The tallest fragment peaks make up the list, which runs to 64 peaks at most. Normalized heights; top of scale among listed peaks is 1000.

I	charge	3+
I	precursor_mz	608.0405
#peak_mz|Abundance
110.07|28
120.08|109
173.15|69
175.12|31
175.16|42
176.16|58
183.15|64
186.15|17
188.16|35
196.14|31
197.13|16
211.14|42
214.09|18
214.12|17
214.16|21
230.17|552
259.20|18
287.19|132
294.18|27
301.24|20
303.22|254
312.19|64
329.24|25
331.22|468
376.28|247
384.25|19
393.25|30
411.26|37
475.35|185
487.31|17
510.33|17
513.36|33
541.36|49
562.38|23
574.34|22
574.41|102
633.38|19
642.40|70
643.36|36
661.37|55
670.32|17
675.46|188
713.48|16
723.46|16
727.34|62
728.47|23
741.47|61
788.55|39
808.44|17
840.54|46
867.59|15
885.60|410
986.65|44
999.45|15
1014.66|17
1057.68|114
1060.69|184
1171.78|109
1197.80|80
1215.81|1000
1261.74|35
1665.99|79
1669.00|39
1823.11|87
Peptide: [TMT6plex]-VLNK[TMT6plex]TMDVSK[TMT6plex] (85%)
Formula: C72[13C]12H147N16[15N]3O22S
Monoisotopic mass: 1821.1002 Da
Precursor mass error: -0.3 ppm
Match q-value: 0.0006
From protein: Proteasome subunit alpha type-4 (PSMA4, P25789)
Residues: 196-205
Protein's organism: Homo sapiens
Precursor neutral mass: 1821.100 Da
Residues whose order the peaks leave open: L2-T5, M6-D7, V8-S9
Assignments: intact tag = 230.17; y1+ = 376.28; b1+ = 329.24; y3+ = 562.38; a1+ = 301.24; y5+ = 808.44

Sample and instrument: Taxonomy: Homo sapiens. Experimental condition: strain: iPSC line with NKX2-1 GFP and SFTPC tdTomato reporters; material: iPSC-derived alveolar epithelial type 2 cells; genotype: doxycycline-inducible KRAS G12D in AAVS1; extract: whole proteome; tmt mix: doxycycline vs vehicle. enzyme=trypsin. Instrument | Q Exactive HF-X. Peaks come from MaxQuant's processed lists, in which most multiply charged fragments are given as 1+.